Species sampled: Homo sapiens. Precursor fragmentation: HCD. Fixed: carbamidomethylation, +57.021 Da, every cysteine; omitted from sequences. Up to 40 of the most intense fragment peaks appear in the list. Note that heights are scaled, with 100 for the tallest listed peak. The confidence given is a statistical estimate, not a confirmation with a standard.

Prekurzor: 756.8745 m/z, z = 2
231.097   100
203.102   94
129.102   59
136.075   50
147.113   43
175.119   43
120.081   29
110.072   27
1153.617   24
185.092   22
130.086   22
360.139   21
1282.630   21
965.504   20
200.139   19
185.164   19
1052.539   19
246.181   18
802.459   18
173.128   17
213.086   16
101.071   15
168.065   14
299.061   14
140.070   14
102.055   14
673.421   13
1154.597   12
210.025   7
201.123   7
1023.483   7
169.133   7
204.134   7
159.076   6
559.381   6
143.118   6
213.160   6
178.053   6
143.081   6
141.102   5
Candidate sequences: {"TEETSYENSLLVK": "99%"}
Modifications: none
Monoisotopic mass: 1511.7355 Da
Intensity explained: 65%
Bonds covered: 7 of 12
From protein: Origin recognition complex subunit 2 (ORC2, Q13416)
Taxon: Homo sapiens
Neutral mass: 1511.734 Da
Residues the ladder does not order: T1-E2, T4-Y6, S9-L11
Ion assignments: y(1) at 147.113, y(2) at 246.181, y(5) at 559.381, y(6) at 673.421, y(7) at 802.459, y(10) at 1153.617, y(11) at 1282.630, b(2) at 231.097, b(3) at 360.139, y(1)-H2O at 129.102, y(1)-NH3 at 130.086, b(2)-H2O at 213.086, a(2) at 203.102, SL-CO internal at 173.128, LV-CO internal at 185.164, SL internal at 201.123, LV internal at 213.160, immonium E at 102.055, immonium Y at 136.075